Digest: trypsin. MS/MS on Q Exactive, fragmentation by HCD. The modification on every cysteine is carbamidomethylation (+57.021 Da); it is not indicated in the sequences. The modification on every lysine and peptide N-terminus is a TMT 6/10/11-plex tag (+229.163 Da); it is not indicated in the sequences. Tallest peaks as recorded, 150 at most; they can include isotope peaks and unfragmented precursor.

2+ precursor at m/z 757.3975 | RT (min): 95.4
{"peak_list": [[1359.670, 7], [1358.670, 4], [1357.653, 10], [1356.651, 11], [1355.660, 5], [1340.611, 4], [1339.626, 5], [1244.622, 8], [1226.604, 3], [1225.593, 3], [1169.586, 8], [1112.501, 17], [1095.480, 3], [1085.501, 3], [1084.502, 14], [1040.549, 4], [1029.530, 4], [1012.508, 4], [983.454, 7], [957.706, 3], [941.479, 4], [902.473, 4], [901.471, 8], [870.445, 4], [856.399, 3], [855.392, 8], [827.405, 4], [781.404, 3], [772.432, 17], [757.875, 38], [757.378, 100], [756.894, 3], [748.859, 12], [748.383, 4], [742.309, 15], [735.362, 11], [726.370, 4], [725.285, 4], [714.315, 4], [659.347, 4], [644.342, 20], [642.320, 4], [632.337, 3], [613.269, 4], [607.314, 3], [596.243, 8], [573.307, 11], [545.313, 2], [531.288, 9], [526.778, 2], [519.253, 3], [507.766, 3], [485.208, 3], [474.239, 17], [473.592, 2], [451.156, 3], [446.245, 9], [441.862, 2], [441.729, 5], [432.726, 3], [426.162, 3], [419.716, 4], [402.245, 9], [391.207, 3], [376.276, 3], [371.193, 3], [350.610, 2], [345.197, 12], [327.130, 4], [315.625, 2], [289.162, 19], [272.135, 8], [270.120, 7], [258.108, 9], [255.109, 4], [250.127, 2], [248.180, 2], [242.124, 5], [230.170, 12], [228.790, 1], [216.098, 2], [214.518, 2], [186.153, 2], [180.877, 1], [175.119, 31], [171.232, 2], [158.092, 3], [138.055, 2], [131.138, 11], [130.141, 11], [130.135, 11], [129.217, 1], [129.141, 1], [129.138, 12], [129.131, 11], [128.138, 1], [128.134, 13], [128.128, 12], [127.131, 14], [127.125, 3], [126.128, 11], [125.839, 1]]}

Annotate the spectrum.
175.119 (y1 +R); 289.162 (y2 +N); 519.253 (y4 +TE); 632.337 (y5 +L); 870.445 (y7 +HT); 941.479 (y8 +A); 1040.549 (y9 +V); 1169.586 (y10 +E); 345.197 (b1 +D); 474.239 (b2 +E); 573.307 (b3 +V); 644.342 (b4 +A); 781.404 (b5 +H); 391.207 (b5++); 441.729 (b6++ +T); 158.092 (y1-NH3); 272.135 (y2-NH3); 432.726 (b6-H2O++); 446.245 (a2); 545.313 (a3); 748.383 (p-H2O++); 230.170 (whole tag); 126.128 (reporter); 127.125 (reporter); 127.131 (reporter); 128.128 (reporter); 128.134 (reporter); 128.138 (reporter); 129.131 (reporter); 129.138 (reporter); 129.141 (reporter); 130.135 (reporter); 130.141 (reporter); 131.138 (reporter)

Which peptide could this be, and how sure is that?
DEVAHTLTENR
Posterior probability: 0.99

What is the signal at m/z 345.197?
The signal at m/z 345.197 corresponds to b1, namely the first residue (D), charge 1+.

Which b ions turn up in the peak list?
b1, b2, b3, b4, b5 and b6.

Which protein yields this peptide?
RAC-alpha serine/threonine-protein kinase (AKT1, P31749), residues 190 to 200.